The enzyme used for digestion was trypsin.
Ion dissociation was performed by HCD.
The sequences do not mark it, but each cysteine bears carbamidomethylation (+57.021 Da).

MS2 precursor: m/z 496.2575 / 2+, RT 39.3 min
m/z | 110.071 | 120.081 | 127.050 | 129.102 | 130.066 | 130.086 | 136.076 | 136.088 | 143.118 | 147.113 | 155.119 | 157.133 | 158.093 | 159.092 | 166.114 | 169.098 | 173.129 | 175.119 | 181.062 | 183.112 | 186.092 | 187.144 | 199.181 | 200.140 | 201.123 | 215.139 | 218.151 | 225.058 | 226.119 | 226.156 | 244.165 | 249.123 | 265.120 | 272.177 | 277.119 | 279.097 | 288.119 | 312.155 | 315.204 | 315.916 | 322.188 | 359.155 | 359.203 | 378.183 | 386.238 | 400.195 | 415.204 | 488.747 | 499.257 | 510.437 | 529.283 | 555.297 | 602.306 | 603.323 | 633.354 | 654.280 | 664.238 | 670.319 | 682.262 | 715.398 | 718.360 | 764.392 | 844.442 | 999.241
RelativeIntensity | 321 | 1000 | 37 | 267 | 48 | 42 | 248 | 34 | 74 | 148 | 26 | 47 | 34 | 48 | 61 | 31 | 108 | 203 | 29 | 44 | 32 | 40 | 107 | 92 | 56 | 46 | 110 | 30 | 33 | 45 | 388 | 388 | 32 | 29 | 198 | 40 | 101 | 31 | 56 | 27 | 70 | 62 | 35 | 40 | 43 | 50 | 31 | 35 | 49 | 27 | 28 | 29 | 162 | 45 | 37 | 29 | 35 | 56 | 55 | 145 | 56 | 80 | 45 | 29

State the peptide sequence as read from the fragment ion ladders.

The neutral mass calculated from the precursor m/z 496.2575 and charge 2+ is 990.500 Da.

y series (read from the C-terminus; start 19.018, water plus a proton):
y1 147.113: +128.095 = K
y2 244.165: +97.052 = P
y3 315.204: +71.039 = A
y4 386.238: +71.034 = A
y6 602.306: +216.068 = a gap that could be D + T, or E + S
y7 715.398: +113.092 = L/I
y8 844.442: +129.044 = E
End of the y ladder to MH+: 147.07 = F

Putting the steps together: FEL[216.068 Da]AAPK. This is not a full sequence. Mass does not tell L from I, so L stands for either.

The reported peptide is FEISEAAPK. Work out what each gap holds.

SE weighs 216.075, for the gap of 216.068.
Peptide mass: 990.502 Da (calculated).

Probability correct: 99%
What each peak is: 120.081 F immonium | 129.102 y1-H2O | 130.086 y1-NH3 | 147.113 y1 | 169.098 int(AP) | 173.129 int(IS-CO) | 183.112 int(IS-H2O) | 201.123 int(IS) | 226.156 y2-H2O | 244.165 y2 | 249.123 a2 | 277.119 b2 | 288.119 int(SEA) | 315.204 y3 | 359.155 int(SEAA) | 386.238 y4 | 602.306 y6 | 715.398 y7 | 844.442 y8